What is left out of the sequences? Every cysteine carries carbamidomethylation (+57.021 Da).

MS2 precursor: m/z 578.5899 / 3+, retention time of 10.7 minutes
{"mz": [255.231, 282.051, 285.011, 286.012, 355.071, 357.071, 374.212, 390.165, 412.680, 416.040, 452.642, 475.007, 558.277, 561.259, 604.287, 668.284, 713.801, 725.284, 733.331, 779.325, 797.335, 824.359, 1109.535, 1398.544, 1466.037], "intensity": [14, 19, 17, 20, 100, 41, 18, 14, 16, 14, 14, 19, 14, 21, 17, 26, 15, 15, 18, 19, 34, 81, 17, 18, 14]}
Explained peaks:
* 374.212 = y3 +QAR
* 668.284 = y5 +M[Oxidation]M[Oxidation]
* 797.335 = y6 +E
* 824.359 = b8
* 412.680 = b8++
* 604.287 = y5-CH4SO
* 733.331 = y6-CH4SO
* 779.325 = y6-H2O
* 390.165 = y6-H2O++
Proposed peptide: VGNHDETAIEM[Oxidation]M[Oxidation]QAR (fairly confident, 90%)
Mods: oxidation on M11 and oxidation on M12 | Molecular formula: C68H112N22O27S2 | Bond coverage: 4 of 14 | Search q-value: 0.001 | Source protein: Lipoprotein (MXAN_7333, Q1CVX7) | Taxon: Myxococcus xanthus | Observed mass: 1732.748 Da

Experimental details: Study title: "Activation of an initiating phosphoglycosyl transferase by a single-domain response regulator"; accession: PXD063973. Sample from Myxococcus xanthus DK 1622. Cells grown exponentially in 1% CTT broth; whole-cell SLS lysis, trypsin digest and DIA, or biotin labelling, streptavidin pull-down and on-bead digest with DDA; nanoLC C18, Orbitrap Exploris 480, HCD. Conditions of this sample: strain: DK1622 background; material: cells. For digestion, trypsin was used. These are HCD spectra acquired on Orbitrap Exploris 480.